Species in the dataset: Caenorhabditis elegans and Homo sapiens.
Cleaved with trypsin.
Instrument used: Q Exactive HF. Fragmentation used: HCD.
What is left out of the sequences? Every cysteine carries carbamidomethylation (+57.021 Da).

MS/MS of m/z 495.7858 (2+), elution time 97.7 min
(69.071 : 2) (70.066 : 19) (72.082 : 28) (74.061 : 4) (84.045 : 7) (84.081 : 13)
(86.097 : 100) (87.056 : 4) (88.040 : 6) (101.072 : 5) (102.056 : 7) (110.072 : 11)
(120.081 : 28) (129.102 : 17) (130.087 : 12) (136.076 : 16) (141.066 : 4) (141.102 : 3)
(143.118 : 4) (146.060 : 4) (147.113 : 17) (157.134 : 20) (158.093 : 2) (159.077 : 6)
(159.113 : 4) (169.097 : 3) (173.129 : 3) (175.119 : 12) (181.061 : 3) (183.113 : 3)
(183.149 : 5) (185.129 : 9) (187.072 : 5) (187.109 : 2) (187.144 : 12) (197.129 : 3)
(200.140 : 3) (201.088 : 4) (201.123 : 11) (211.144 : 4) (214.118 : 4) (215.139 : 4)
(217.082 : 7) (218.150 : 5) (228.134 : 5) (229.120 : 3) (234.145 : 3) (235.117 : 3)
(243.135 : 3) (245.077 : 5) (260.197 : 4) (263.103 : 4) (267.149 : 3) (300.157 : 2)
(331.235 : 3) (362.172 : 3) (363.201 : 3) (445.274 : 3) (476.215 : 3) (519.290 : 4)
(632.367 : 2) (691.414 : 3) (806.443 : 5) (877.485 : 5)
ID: IADFVNIAK
Est. probability: 99%
Chemical formula: C46H75N11O13; Calculated monoisotopic mass: 989.5546 Da; Precursor error: +2.5 ppm; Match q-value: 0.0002; Protein match: Alpha,alpha-trehalose-phosphate synthase [UDP-forming] 1 (tps-1, Q7YZT6); Protein positions: 627-635; Species: Caenorhabditis elegans; Precursor neutral mass: 989.557 Da; Order taken from the database: F4-V5
Labelled peaks:
(69.071 : 2)[unassigned] (70.066 : 19)[unassigned] (72.082 : 28)[Imm-V] (74.061 : 4)[unassigned] (84.045 : 7)[unassigned] (84.081 : 13)[Imm-K-NH3]
(86.097 : 100)[Imm-L/I] (87.056 : 4)[Imm-N] (88.040 : 6)[Imm-D] (101.072 : 5)[unassigned] (102.056 : 7)[unassigned] (110.072 : 11)[unassigned]
(120.081 : 28)[Imm-F] (129.102 : 17)[y1-H2O+] (130.087 : 12)[y1-NH3+] (136.076 : 16)[unassigned] (141.066 : 4)[unassigned] (141.102 : 3)[unassigned]
(143.118 : 4)[unassigned] (146.060 : 4)[unassigned] (147.113 : 17)[y1+] (157.134 : 20)[a2+] (158.093 : 2)[unassigned] (159.077 : 6)[internal AD-CO]
(159.113 : 4)[unassigned] (169.097 : 3)[unassigned] (173.129 : 3)[unassigned] (175.119 : 12)[unassigned] (181.061 : 3)[unassigned] (183.113 : 3)[unassigned]
(183.149 : 5)[unassigned] (185.129 : 9)[b2+] (187.072 : 5)[internal AD] (187.109 : 2)[unassigned] (187.144 : 12)[unassigned] (197.129 : 3)[unassigned]
(200.140 : 3)[y2-H2O+] (201.088 : 4)[unassigned] (201.123 : 11)[y2-NH3+] (211.144 : 4)[unassigned] (214.118 : 4)[internal VN] (215.139 : 4)[unassigned]
(217.082 : 7)[unassigned] (218.150 : 5)[y2+] (228.134 : 5)[internal NI] (229.120 : 3)[unassigned] (234.145 : 3)[unassigned] (235.117 : 3)[unassigned]
(243.135 : 3)[unassigned] (245.077 : 5)[unassigned] (260.197 : 4)[unassigned] (263.103 : 4)[internal DF] (267.149 : 3)[unassigned] (300.157 : 2)[b3+]
(331.235 : 3)[y3+] (362.172 : 3)[internal DFV] (363.201 : 3)[unassigned] (445.274 : 3)[y4+] (476.215 : 3)[internal DFVN] (519.290 : 4)[unassigned]
(632.367 : 2)[unassigned] (691.414 : 3)[y6+] (806.443 : 5)[y7+] (877.485 : 5)[y8+]